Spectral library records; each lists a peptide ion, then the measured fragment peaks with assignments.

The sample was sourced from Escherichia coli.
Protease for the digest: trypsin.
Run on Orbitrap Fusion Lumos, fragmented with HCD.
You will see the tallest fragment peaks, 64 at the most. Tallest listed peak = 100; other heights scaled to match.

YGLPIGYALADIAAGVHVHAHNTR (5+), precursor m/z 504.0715
157.134 28
178.287 32
185.129 24
201.124 14
221.093 9 b2
233.129 17
244.166 34
261.124 11
281.052 10
282.052 8
299.063 39
300.156 20 internal-LAD
334.177 8 b3
351.204 8
371.194 10 internal-ALAD
397.725 10
415.038 9
416.039 33
418.222 9
421.229 10
423.892 13 y12+++
429.921 10
431.230 10 b4
435.924 13
438.236 32
461.922 10
486.252 8 y8++
488.803 10
496.781 9
499.544 11
499.929 14 y14+++
523.608 46 y15+++
523.942 50 y15+++ iso1
537.305 87
544.317 8 b5
553.324 80
561.303 32 y16+++
564.296 34 y10++
584.982 14 y17+++
585.316 18 y17+++ iso1
599.815 52 y11++
601.337 32 b6
609.866 36
635.334 100 y12++
644.377 9
650.251 12
650.389 11
653.382 16
663.881 18
672.888 9
681.893 42
691.876 13 y13++
707.411 46
735.368 11 y6
738.937 10
746.378 23
749.390 32 y14++
764.400 26 b7
784.908 30 y15++
794.443 27
834.435 8 y7
835.438 32 b8
909.442 23
1105.640 11
How sure: secure, 99%

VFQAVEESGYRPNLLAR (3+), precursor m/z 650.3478
175.119 3 y1
178.287 9
200.104 2 internal-QA
201.124 1
208.109 1
217.083 2 internal-ES
219.150 29 a2
243.135 2
247.145 18 b2
276.135 6 internal-FQ
282.146 1
299.173 2 internal-QAV
322.189 1
347.172 3 internal-FQA
375.167 1
375.204 14 b3
418.246 1 a4
420.266 1 y7++
446.241 10 b4
451.221 4
501.797 1 y8++
517.315 2 a5
530.308 6 y9++
536.281 2
541.317 2
545.309 5 b5
557.806 3
562.299 21
564.304 3
568.302 17 y15+++
573.824 13 y10++
611.649 2
617.325 6 y16+++
617.839 10
633.811 2 b11++
637.288 4
638.346 18 y11++
644.345 3 prec-H2O+++
644.674 6 prec-NH3+++
663.373 2
683.421 4 y6
693.862 4 y12-H2O++
701.397 1
702.867 53 y12++
736.357 6
752.402 46 y13++
756.878 1
777.418 1
778.916 1 y14-H2O++
779.414 2 y14-NH3++
787.920 100 y14++
814.481 1
842.944 6 y15-H2O++
843.437 18 b15-H2O++
849.440 5
851.949 98 y15++
859.398 1
866.433 2
907.964 2
925.483 14 y16++
977.544 2
1071.556 2
1088.563 1
1091.567 2
How sure: secure, 99%